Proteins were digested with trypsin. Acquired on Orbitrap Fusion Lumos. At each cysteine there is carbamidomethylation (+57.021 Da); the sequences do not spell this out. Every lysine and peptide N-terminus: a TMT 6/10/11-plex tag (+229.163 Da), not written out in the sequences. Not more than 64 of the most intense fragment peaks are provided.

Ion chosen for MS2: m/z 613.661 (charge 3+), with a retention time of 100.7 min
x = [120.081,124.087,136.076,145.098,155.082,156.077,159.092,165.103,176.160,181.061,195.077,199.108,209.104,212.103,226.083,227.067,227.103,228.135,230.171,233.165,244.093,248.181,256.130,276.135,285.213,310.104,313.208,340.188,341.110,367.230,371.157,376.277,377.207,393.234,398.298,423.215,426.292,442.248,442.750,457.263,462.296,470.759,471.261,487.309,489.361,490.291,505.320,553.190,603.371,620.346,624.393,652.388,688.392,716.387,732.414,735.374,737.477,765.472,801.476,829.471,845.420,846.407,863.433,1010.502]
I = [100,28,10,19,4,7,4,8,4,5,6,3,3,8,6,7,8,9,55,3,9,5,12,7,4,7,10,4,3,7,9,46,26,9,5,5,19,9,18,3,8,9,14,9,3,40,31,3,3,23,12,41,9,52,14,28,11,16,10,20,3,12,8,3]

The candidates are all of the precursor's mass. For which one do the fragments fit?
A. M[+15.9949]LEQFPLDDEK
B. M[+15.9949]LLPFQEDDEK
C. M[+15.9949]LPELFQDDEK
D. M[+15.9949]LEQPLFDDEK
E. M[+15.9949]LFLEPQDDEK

C, which is M[+15.9949]LPELFQDDEK. Matches among the b and y ions: 6 for A, 7 for B, 10 for C, 6 for D and 7 for E.

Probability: 99%
Peak labels:
120.081 Imm-F
199.108 internal-PE-CO
227.103 internal-PE
230.171 tag ion
244.093 internal-QD
276.135 internal-FQ
340.188 internal-LPE
376.277 y1
377.207 b1
423.215 y5-H2O++
426.292 b2-CH4SO
462.296 a2
487.309 y2-H2O
490.291 b2
505.320 y2
620.346 y3
652.388 b4-CH4SO
688.392 a4
716.387 b4
735.374 y4
765.472 b5-CH4SO
801.476 a5
829.471 b5
845.420 y5-H2O
846.407 y5-NH3
863.433 y5
1010.502 y6